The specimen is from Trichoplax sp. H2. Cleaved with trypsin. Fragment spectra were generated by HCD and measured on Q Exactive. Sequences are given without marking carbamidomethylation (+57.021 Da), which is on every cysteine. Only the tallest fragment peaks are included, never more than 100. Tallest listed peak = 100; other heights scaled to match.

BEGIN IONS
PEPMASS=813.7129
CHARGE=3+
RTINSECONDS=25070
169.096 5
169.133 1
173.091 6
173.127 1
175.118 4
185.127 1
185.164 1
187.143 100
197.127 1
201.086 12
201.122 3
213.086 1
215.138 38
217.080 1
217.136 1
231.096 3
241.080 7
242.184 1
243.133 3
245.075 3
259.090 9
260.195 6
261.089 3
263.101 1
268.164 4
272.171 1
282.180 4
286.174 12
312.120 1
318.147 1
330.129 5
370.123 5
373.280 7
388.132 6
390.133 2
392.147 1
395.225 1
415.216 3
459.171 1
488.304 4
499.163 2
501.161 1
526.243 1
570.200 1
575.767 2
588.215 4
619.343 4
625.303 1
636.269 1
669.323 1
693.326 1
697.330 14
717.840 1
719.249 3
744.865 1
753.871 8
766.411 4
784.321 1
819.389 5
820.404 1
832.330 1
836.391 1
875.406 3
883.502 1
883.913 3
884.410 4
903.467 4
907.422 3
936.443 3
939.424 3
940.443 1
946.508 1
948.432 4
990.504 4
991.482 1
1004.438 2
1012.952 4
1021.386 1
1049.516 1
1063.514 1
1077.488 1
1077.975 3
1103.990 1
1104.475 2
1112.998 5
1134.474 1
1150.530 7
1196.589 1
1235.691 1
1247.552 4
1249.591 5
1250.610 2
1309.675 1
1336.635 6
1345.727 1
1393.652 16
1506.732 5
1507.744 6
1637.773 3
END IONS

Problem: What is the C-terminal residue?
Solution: The residue is lysine (K).

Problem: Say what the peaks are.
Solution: y2 (260.195) | y3 (373.280) | y3²⁺ (187.143) | y4 (488.304) | y5 (619.343) | y6 (766.411) | y7 (903.467) | y8 (990.504) | y9 (1150.530) | y9²⁺ (575.767) | y10 (1249.591) | y10²⁺ (625.303) | y11 (1336.635) | y12 (1393.652) | y12²⁺ (697.330) | y13 (1506.732) | y13²⁺ (753.871) | y14 (1637.773) | y14²⁺ (819.389) | y15²⁺ (883.913) | y16²⁺ (948.432) | y17²⁺ (1012.952) | y19²⁺ (1112.998) | b2 (215.138) | b3 (286.174) | b4 (415.216) | y2-H2O (242.184) | y13-H2O²⁺ (744.865) | y15-NH3²⁺ (875.406) | y16-H2O²⁺ (939.424) | y17-NH3²⁺ (1004.438) | y19-H2O²⁺ (1103.990) | y19-NH3²⁺ (1104.475) | b2-H2O (197.127) | b3-H2O (268.164) | b5-H2O (526.243) | b7-H2O (784.321) | internal-AE-CO (173.091) | internal-LA (185.127) | internal-AE (201.086) | internal-EE-CO (231.096) | internal-EE-H2O (241.080) | internal-EE (259.090) | internal-EM (261.089) | internal-AEE-H2O (312.120) | internal-AEE (330.129) | internal-EEE-H2O (370.123) | internal-EEE (388.132) | internal-EEM (390.133) | internal-AEEE (459.171) | y15²⁺ iso1 (884.410) | y13 iso1 (1507.744)

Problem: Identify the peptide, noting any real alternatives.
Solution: TLAEEEEMLGSVCSHFMDLLK - high

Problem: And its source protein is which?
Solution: Maestro heat-like repeat-containing protein family member 1 (TRIADDRAFT_52558, B3RJ38, Trichoplax adhaerens), residues 1092 to 1112.

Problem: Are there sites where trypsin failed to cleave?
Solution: Zero missed sites.